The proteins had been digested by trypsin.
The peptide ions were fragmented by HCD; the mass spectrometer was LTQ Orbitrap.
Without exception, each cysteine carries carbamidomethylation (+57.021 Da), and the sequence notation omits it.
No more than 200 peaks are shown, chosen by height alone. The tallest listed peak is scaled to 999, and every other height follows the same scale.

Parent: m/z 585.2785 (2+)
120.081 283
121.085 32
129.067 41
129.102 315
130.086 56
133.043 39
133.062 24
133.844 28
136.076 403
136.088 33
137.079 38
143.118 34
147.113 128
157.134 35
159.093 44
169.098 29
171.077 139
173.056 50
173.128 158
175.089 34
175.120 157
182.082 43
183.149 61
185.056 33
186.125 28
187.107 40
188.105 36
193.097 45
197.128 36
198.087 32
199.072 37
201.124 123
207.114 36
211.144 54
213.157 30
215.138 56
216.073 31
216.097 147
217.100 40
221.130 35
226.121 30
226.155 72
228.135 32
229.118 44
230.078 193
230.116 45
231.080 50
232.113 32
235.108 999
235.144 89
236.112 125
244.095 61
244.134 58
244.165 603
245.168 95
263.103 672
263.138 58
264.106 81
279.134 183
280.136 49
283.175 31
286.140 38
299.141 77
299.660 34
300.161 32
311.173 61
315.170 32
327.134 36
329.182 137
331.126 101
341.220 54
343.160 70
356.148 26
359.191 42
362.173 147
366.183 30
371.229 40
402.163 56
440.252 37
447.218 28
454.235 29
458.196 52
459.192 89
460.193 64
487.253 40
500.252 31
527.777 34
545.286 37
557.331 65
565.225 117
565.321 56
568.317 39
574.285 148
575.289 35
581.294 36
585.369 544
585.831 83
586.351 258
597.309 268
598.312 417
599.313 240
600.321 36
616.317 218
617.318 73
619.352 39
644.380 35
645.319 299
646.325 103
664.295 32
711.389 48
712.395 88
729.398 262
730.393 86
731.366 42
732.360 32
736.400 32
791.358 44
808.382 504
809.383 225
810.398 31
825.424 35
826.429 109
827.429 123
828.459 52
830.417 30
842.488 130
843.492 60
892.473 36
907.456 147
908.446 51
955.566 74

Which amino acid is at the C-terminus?
It is lysine (K).

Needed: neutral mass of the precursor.
Take the m/z, subtract 1.00728, multiply what remains by 2, and you get 1168.542 Da.

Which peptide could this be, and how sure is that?
DFVYASQDPK (confidence 99%)

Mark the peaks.
imm. F at 120.081; imm. F M+1 at 121.085; y1-H2O+ at 129.102; y1-NH3+ at 130.086; imm. Y at 136.076; imm. Y M+1 at 137.079; y1+ at 147.113; internal-SQ-CO at 188.105; internal-SQ-H2O at 198.087; internal-SQ at 216.097; internal-SQ M+1 at 217.100; y2-H2O+ at 226.155; a2+ at 235.108; internal-VY-CO at 235.144; a2+ M+1 at 236.112; internal-QD at 244.095; y2+ at 244.165; y2+ M+1 at 245.168; b2+ at 263.103; internal-VY at 263.138; b2+ M+1 at 264.106; y5-NH3++ at 279.134; internal-SQD at 331.126; y3+ at 359.191; b3+ at 362.173; internal-ASQD at 402.163; y8++ at 454.235; y4+ at 487.253; y5+ at 574.285; y5+ M+1 at 575.289; y6+ at 645.319; y6+ M+1 at 646.325; y7-NH3+ at 791.358; y7+ at 808.382; y7+ M+1 at 809.383; y8+ at 907.456

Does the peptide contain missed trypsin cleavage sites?
Missed sites: 0.

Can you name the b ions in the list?
b2 and b3.

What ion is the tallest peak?
Peak m/z 235.108 -> a2+: the first 2 residues (DF), charge 1+, minus CO.